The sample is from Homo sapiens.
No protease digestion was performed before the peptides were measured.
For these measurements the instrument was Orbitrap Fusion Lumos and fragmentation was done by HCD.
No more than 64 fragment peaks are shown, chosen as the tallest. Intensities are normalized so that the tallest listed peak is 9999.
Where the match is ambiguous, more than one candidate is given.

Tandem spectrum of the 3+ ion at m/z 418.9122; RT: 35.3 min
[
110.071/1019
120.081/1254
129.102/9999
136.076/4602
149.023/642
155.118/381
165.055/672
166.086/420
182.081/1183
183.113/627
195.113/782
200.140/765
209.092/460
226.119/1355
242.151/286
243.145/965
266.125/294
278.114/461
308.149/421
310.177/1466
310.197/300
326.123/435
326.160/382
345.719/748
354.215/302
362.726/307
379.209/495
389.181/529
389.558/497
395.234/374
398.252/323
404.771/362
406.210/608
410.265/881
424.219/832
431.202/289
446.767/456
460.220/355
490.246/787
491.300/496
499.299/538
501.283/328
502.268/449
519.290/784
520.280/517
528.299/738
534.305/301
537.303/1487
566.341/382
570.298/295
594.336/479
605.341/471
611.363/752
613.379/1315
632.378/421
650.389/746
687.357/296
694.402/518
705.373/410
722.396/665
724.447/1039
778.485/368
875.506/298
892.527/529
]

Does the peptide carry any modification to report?
No, nothing to report.

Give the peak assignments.
Imm-Y = 136.076, y1 = 182.081, b2-NH3 = 183.113, b2 = 200.140, y2 = 310.177, y9^3 = 395.234, y3-H2O = 406.210, y3 = 424.219, y7^2 = 446.767, b4-NH3 = 460.220, y4-H2O = 519.290, y4-NH3 = 520.280, y8^2 = 528.299, int. KYNK = 534.305, y4 = 537.303, b5 = 605.341, y5 = 650.389, y6 = 778.485, y7-NH3 = 875.506, y7 = 892.527

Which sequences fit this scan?
AKYNKILNKY
Conf.: 99%